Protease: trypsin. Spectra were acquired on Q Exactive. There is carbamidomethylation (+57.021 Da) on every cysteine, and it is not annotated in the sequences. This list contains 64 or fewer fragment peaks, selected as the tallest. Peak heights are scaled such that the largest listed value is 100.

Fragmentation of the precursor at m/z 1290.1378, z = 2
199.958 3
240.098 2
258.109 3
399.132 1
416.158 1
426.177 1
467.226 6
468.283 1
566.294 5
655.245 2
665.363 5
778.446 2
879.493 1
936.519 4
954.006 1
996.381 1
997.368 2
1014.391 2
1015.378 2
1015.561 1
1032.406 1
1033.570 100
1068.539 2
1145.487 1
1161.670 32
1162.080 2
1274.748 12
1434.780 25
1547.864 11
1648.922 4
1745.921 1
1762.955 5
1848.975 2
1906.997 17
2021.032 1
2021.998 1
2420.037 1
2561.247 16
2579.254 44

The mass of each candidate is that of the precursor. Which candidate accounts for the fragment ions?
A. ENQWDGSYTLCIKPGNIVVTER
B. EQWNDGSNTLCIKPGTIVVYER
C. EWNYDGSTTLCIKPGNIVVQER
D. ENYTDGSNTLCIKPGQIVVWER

The peptide is EQWNDGSNTLCIKPGTIVVYER (B). b and y ions matched in the spectrum: 4 for A, 19 for B, 1 for C and 0 for D.

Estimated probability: 99%
Marked peaks: b_2-18 at 240.10; b_2 at 258.11; int WND at 416.16; b_3-18 at 426.18; y_3 at 467.23; int PGTIV at 468.28; y_4 at 566.29; b_5-18 at 655.25; y_5 at 665.36; y_6 at 778.45; y_7 at 879.49; y_8 at 936.52; y_17(2+) at 954.01; b_9-18 at 1014.39; b_9-17 at 1015.38; y_9-18 at 1015.56; b_9 at 1032.41; y_9 at 1033.57; y_19(2+) at 1068.54; b_10 at 1145.49; y_10 at 1161.67; y_11 at 1274.75; y_12 at 1434.78; y_13 at 1547.86; y_14 at 1648.92; y_15-17 at 1745.92; y_15 at 1762.96; y_17 at 1907.00; p at 2579.25